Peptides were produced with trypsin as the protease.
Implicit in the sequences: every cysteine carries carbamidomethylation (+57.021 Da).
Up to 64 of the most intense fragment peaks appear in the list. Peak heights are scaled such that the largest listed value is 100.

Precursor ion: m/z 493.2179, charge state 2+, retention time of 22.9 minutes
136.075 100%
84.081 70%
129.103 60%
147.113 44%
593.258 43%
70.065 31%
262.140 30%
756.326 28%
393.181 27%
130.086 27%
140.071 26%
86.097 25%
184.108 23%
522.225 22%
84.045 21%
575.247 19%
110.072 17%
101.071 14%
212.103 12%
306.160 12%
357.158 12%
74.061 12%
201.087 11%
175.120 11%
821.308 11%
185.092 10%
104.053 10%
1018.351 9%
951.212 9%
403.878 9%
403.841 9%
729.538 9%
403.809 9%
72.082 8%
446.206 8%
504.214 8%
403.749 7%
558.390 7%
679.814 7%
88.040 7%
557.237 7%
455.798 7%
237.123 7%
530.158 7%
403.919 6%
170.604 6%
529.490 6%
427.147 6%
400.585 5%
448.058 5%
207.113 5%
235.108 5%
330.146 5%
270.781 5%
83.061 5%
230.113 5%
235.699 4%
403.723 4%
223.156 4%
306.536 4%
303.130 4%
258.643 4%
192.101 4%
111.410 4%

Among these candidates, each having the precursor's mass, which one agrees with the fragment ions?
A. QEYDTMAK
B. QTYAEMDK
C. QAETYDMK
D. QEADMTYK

Option B. b and y ions matched to peaks: 1 for A, 7 for B, 3 for C and 1 for D.

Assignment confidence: 0.99
Fragment assignments:
74.061	imm T
84.045	imm E-H2O
84.081	imm K-NH3
88.040	imm D
101.071	a1
104.053	imm M
129.103	y1-H2O
130.086	y1-NH3
136.075	imm Y
147.113	y1
201.087	internal AE
207.113	internal YA-CO
212.103	b2-H2O
230.113	b2
235.108	internal YA
262.140	y2
393.181	b3
446.206	b4-H2O
504.214	y4-H2O
522.225	y4
575.247	b5-H2O
593.258	b5
756.326	y6
821.308	b7-H2O